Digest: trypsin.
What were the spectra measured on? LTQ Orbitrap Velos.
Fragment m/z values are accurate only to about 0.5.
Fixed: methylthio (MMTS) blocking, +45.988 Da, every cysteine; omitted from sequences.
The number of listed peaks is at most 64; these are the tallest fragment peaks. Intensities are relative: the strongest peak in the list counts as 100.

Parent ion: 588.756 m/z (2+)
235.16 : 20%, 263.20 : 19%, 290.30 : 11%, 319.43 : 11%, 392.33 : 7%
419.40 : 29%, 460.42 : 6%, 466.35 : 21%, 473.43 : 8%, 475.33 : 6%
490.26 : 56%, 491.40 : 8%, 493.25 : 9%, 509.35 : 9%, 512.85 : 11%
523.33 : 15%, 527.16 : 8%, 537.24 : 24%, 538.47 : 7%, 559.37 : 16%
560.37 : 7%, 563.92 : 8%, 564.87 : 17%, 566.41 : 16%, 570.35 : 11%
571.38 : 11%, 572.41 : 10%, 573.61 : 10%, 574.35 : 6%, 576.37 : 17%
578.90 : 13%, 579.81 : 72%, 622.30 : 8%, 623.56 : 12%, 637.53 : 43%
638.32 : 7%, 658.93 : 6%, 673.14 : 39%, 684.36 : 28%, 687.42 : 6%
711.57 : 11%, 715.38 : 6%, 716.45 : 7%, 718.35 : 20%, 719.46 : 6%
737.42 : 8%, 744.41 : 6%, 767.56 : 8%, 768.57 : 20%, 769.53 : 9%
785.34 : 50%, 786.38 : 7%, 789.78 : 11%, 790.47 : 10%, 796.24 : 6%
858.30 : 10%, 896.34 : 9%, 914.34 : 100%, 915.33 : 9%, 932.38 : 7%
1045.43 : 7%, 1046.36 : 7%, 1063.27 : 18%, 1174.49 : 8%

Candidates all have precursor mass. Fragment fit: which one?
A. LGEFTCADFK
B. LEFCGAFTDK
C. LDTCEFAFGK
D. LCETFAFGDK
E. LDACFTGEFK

D = LCETFAFGDK. Matched ions (b and y): 2 for A, 4 for B, 1 for C, 12 for D and 1 for E.

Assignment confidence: 0.99
Marked peaks: 466.35: y4; 537.24: y5; 684.36: y6; 785.34: y7; 914.34: y8; 1063.27: y9; 263.20: b2; 392.33: b3; 493.25: b4; 858.30: b7; 767.56: y7-H2O; 896.34: y8-H2O; 1045.43: y9-H2O; 475.33: b4-H2O; 622.30: b5-H2O; 235.16: a2; 579.81: precursor-H2O²⁺; 786.38: y7+i